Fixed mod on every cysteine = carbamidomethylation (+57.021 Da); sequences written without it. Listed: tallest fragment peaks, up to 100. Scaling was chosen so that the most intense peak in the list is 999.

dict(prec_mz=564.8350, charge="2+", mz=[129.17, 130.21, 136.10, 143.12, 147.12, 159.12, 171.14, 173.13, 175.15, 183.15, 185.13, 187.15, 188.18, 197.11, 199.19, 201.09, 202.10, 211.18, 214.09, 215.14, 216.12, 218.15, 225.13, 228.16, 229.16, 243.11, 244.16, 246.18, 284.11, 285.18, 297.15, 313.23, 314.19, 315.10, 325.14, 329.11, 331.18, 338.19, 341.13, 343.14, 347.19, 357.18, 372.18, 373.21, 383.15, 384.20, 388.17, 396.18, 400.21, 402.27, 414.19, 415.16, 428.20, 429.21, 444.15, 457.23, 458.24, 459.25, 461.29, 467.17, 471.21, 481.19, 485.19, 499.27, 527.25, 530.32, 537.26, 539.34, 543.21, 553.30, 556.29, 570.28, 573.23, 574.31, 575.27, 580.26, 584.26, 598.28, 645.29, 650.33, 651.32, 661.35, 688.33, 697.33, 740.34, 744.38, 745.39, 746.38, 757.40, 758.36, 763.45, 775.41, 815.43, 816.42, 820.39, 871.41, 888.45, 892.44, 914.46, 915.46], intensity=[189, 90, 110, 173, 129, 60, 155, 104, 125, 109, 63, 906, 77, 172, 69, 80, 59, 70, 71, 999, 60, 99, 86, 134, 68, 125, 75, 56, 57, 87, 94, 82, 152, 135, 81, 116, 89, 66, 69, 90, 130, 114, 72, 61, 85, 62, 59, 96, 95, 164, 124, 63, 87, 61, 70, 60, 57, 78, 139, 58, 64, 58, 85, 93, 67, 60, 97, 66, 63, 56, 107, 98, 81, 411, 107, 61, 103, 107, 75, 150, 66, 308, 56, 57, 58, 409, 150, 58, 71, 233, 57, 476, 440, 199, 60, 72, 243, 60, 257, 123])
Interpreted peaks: 147.12 is y1 | 218.15 is y2 | 331.18 is y3 | 402.27 is y4 | 574.31 is y6 | 744.38 is y8 | 815.43 is y9 | 914.46 is y10 | 215.14 is b2 | 314.19 is b3 | 129.17 is y1-18 | 201.09 is y2-17 | 313.23 is y3-18 | 499.27 is y5-18 | 197.11 is b2-18 | 537.26 is b6-18 | 187.15 is a2 | 357.18 is a4 | 414.19 is a5 | 575.27 is y6 M+1 | 745.39 is y8 M+1 | 816.42 is y9 M+1 | 915.46 is y10 M+1
Shortlist: {"TLVAGIGDAIAK": "high"}
Molecular formula: C50H89N13O16
Mass error: +0.4 ppm
Share of listed intensity explained: 44%
Cleavages seen: 8 of 11
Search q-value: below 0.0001
Protein's organism: Trichodesmium erythraeum
Measured neutral mass: 1127.655 Da
Stretches of unproven order: T1-L2, G5-I6, G7-D8

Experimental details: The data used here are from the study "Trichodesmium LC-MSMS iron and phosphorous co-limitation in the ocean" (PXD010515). The sample derives from Trichodesmium erythraeum IMS101. Recorded for this sample: strain: IMS101. Proteins were digested with trypsin. Run on Orbitrap Fusion. Fragment tolerance: 0.5 m/z.